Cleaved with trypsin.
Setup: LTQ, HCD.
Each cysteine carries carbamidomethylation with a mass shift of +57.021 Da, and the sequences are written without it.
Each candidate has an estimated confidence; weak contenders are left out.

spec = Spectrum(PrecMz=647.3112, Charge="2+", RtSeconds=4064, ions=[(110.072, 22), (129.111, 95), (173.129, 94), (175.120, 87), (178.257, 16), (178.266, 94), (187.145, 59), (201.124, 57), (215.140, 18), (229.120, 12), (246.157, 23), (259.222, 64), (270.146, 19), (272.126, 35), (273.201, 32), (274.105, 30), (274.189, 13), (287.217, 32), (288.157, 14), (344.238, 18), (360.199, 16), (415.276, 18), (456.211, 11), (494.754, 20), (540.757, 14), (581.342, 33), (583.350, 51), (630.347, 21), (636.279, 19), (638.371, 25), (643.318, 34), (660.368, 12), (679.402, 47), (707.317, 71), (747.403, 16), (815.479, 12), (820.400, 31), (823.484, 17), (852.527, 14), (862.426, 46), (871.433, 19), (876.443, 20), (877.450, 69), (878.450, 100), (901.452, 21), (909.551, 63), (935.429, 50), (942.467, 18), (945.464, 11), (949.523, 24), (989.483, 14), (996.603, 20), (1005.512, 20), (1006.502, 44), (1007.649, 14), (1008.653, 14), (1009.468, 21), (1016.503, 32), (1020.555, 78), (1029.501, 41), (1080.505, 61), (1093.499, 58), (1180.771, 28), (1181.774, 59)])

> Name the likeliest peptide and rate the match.
SLSADIAM[Oxidation]ENAR
Conf.: 0.99

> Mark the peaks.
173.129 -> a2, 175.120 -> y1, 201.124 -> b2, 246.157 -> y2, 270.146 -> b3-H2O, 274.105 -> int SAD, 288.157 -> b3, 360.199 -> y3, 456.211 -> b5-H2O, 636.279 -> y5, 643.318 -> y6-CH4SO, 707.317 -> y6, 820.400 -> y7, 871.433 -> y8-CH4SO, 935.429 -> y8, 942.467 -> y9-CH4SO, 1029.501 -> y10-CH4SO, 1093.499 -> y10